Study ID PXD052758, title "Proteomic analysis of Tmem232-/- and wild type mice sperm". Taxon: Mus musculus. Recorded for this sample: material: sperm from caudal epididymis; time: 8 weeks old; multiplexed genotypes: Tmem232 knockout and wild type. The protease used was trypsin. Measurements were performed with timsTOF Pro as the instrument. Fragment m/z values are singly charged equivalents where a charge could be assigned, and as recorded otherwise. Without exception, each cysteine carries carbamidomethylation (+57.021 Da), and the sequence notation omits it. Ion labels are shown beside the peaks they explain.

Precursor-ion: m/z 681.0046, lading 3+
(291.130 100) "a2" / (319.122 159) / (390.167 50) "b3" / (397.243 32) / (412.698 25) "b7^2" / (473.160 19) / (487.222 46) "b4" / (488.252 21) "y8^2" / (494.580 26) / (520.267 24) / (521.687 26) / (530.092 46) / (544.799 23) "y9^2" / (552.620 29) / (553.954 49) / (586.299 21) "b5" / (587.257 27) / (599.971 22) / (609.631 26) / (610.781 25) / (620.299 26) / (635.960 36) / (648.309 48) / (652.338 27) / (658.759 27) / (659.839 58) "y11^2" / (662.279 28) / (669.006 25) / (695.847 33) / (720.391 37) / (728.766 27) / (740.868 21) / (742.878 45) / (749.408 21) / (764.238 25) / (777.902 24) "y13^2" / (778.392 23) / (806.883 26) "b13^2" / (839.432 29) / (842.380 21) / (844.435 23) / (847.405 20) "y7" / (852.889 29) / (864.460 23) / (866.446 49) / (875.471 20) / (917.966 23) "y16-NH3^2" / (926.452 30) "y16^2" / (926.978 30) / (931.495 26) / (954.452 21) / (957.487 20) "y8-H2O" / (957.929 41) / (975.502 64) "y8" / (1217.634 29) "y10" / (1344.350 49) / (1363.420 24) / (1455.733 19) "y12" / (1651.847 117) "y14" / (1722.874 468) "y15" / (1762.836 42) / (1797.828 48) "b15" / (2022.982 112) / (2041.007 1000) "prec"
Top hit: (+26.02)-YEAPVHTEIKECEGKPK
Confidence: probable
Modifications: an acetaldehyde adduct on the N-terminus; Monoisotopic mass: 2039.9986 Da; Error: -3.3 ppm; Share of listed intensity explained: 60%; Bonds covered: 12 of 16; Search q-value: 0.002; Protein's organism: Mus musculus; Stretches of unproven order: E11-E13, G14-K15, P16-K17